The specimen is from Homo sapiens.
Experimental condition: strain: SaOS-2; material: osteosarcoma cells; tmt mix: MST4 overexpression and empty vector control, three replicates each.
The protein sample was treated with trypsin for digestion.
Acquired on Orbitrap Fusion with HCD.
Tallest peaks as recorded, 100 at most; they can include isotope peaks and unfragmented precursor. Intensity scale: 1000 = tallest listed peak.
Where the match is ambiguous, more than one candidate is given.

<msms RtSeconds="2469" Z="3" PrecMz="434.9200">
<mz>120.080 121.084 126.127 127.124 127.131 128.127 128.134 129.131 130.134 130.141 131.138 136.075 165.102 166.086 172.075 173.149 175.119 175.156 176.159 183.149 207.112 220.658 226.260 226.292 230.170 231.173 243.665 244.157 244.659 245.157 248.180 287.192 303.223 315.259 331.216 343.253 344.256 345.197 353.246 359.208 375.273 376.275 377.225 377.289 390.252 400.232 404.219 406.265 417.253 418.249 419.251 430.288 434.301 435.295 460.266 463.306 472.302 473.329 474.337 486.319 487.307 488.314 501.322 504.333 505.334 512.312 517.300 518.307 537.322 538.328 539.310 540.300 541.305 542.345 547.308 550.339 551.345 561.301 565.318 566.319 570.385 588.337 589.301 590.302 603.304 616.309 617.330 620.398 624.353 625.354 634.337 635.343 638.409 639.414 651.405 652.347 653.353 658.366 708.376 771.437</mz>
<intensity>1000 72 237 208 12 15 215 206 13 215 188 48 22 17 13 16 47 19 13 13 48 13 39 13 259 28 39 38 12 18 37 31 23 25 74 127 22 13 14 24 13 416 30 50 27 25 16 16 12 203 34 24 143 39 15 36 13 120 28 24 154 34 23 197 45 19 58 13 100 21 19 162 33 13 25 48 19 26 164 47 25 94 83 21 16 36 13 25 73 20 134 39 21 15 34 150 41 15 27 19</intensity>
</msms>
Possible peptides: {"[+229.1629]-TSFSFQK[+229.1629]": "firm"}
Mods: a TMT 6/10/11-plex tag on the N-terminus and a TMT 6/10/11-plex tag on K7
Chemical formula: C55[13C]8H97N11[15N]2O16
Error: -0.3 ppm
Explained intensity: 69%
Bond coverage: 6 of 6
Source protein: Target of rapamycin complex 2 subunit MAPKAP1 (MAPKAP1, Q9BPZ7)
Position in protein: 509-515
Observed mass: 1301.738 Da
Order not shown by the fragments: none
Peak labels:
376.275  y1+
504.333  y2+
651.405  y3+
331.216  b1+
418.249  b2+
565.318  b3+
652.347  b4+
487.307  y2-NH3+
244.157  y2-NH3++
547.308  b3-H2O+
634.337  b4-H2O+
303.223  a1+
390.252  a2+
537.322  a3+
624.353  a4+
120.080  Imm-F
230.170  whole tag
126.127  tag reporter
127.124  tag reporter
127.131  tag reporter
128.127  tag reporter
128.134  tag reporter
129.131  tag reporter
130.134  tag reporter
130.141  tag reporter
131.138  tag reporter
121.084  Imm-F isotope
231.173  whole tag isotope
244.659  y2-NH3++ isotope
419.251  b2+ isotope
488.314  y2-NH3+ isotope
505.334  y2+ isotope
538.328  a3+ isotope
566.319  b3+ isotope
625.354  a4+ isotope
635.343  b4-H2O+ isotope
653.353  b4+ isotope